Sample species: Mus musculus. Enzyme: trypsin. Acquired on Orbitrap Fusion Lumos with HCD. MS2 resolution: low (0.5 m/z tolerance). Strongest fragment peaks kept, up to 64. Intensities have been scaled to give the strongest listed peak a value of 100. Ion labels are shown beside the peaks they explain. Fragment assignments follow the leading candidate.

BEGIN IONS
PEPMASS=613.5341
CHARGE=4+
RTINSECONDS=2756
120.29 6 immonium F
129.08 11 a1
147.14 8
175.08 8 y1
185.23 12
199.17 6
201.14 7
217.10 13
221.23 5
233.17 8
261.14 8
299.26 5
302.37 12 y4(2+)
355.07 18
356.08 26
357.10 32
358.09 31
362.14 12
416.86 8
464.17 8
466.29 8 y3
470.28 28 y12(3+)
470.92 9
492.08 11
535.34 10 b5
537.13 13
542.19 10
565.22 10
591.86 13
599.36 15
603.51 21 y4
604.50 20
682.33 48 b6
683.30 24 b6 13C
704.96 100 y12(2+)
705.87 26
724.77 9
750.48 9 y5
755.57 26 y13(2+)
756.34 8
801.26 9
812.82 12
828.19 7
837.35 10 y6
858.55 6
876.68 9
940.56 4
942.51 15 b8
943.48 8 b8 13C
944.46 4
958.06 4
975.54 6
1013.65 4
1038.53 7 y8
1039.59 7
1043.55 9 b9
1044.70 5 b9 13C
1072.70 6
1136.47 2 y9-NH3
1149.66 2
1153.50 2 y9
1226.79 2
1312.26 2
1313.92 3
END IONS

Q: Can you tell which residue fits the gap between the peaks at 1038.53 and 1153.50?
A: The gap comes to 114.97. The residue that fits is aspartate (D), residue mass 115.03.

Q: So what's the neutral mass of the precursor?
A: Neutral mass = 4 × (m/z − 1.00728) = 2450.107 Da.

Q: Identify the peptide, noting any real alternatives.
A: RSFGSFPYTPSADSNSFHQYR
How sure: 0.99

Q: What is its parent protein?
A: Bridge-like lipid transfer protein family member 1 (Bltp1, A2AAE1), residues 1360 to 1380.